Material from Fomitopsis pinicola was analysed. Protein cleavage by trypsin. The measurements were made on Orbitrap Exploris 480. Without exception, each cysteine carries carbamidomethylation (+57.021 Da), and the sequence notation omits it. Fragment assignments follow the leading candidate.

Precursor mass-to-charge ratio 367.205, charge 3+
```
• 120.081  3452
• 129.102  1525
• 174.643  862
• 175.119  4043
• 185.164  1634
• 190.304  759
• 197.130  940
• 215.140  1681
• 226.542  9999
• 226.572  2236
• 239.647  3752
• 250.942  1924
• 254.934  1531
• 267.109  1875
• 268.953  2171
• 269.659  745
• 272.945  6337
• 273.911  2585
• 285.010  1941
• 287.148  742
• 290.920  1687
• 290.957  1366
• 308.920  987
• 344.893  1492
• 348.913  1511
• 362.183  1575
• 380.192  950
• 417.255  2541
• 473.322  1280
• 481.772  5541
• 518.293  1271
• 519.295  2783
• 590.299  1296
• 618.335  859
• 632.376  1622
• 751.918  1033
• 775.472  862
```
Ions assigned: 175.12 (y1 +R), 239.65 (y3^2+ +FR), 417.26 (y6^2+ +LLE), 481.77 (y7^2+ +E), 267.11 (b2 +HE), 380.19 (b3 +L), 590.30 (y4-NH3), 362.18 (b3-H2O), 120.08 (imm F)
Leading candidate: HELLEFRR (firm)
Mods: none
Share of listed intensity explained: 32%
Backbone bonds with an ion: 5 of 7
Neutral mass: 1098.593 Da